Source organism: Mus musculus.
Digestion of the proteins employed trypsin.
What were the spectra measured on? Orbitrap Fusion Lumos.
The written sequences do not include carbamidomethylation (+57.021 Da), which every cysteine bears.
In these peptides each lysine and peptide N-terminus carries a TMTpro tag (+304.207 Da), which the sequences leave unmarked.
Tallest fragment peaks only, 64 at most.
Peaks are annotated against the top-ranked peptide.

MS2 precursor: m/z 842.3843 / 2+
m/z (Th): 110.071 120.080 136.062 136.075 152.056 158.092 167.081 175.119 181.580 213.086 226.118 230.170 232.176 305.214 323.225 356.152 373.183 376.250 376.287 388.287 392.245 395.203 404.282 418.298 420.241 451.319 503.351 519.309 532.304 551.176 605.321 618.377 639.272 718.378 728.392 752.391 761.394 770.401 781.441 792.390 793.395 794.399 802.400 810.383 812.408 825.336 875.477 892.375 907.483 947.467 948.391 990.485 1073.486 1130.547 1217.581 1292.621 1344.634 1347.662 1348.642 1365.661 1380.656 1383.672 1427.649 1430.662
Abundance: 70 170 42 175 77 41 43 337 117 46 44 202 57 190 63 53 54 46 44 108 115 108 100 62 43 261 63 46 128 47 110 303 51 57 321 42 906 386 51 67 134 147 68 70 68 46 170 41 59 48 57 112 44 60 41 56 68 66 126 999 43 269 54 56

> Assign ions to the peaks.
{"120.080": "immonium F", "158.092": "y1-17", "175.119": "y1", "305.214": "cleaved tag", "373.183": "y3-64", "392.245": "b1", "532.304": "b3-98", "728.392": "y6-64", "792.390": "y6", "793.395": "p-98^2", "794.399": "b5-98", "810.383": "p-64^2", "892.375": "b5", "907.483": "b6-98", "990.485": "y8-64"}

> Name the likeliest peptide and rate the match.
1. SGT(ph)FDLLEM(ox)DR (0.95)

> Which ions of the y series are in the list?
y1 and y6.

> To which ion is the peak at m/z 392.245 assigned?
m/z 392.245 represents b1, namely the first residue (S), charge 1+.

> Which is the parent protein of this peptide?
4'-phosphopantetheine phosphatase (Pank4, Q80YV4), residues 404 to 414.

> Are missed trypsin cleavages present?
No missed sites.